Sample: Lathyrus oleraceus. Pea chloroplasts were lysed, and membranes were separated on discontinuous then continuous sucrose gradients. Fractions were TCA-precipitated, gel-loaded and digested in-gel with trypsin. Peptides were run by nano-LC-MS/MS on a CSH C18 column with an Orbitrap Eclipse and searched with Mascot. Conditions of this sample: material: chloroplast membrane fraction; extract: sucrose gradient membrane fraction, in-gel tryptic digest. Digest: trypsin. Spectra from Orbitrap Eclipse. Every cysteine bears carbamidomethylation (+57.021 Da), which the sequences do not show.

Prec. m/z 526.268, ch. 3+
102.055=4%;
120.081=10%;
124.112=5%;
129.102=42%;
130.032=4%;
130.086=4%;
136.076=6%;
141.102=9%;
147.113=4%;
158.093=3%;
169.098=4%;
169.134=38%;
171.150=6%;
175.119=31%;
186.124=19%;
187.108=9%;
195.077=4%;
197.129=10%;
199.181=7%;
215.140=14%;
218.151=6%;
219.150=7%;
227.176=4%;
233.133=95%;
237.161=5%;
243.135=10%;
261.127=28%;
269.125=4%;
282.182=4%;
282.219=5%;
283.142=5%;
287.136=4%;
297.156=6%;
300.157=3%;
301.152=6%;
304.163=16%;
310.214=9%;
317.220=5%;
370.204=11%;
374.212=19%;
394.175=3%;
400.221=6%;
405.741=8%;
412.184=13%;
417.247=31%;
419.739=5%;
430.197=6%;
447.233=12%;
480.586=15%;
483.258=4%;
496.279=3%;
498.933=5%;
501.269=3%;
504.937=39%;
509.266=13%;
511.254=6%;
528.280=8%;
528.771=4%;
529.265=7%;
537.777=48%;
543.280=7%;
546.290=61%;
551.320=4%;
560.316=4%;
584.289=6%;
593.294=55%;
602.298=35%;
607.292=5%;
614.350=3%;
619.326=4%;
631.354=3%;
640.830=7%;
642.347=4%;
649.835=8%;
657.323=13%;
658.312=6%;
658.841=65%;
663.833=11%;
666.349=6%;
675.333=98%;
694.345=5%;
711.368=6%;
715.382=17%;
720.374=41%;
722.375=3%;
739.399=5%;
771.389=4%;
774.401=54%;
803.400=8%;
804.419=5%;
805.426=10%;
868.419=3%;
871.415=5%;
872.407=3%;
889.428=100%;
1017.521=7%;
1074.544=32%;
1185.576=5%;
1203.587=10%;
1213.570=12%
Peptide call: M[Oxidation]LLEGKDVEEIER
Posterior probability: 99%
Other possibilities: nothing close
PTMs: oxidation on M1
Monoisotopic mass: 1575.7814 Da
Matched intensity: 71%
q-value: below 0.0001
Protein match: Embryo defective (KIW84_075213, A0A9D4VT54)
Taxon: Pisum sativum
Neutral mass: 1575.782 Da
Order not fixed by the main ion series: none
Fragment assignments: 102.055 -> imm. E, 158.093 -> y1-NH3, 175.119 -> y1, 186.124 -> int GK, 197.129 -> b2-CH4SO, 199.181 -> int LL-CO, 215.140 -> int LE-CO, 227.176 -> int LL, 233.133 -> a2, 243.135 -> int LE, 261.127 -> b2, 287.136 -> y2-NH3, 300.157 -> int LEG, 301.152 -> int GKD, 304.163 -> y2, 310.214 -> b3-CH4SO, 374.212 -> b3, 400.221 -> y3-NH3, 417.247 -> y3, 430.197 -> int EGKD, 496.279 -> b5-CH4SO, 504.937 -> prec-CH4SO+++, 509.266 -> y8++, 528.280 -> y4-H2O, 528.771 -> y9-H2O++, 529.265 -> y4-NH3, 537.777 -> y9++, 546.290 -> y4, 593.294 -> y10-H2O++, 602.298 -> y10++, 649.835 -> y11-H2O++, 657.323 -> y5-H2O, 658.312 -> y5-NH3, 658.841 -> y11++, 675.333 -> y5, 715.382 -> y12++, 739.399 -> b7-CH4SO, 774.401 -> y6, 803.400 -> b7, 871.415 -> y7-H2O, 872.407 -> y7-NH3, 889.428 -> y7, 1017.521 -> y8, 1074.544 -> y9, 1185.576 -> y10-H2O, 1203.587 -> y10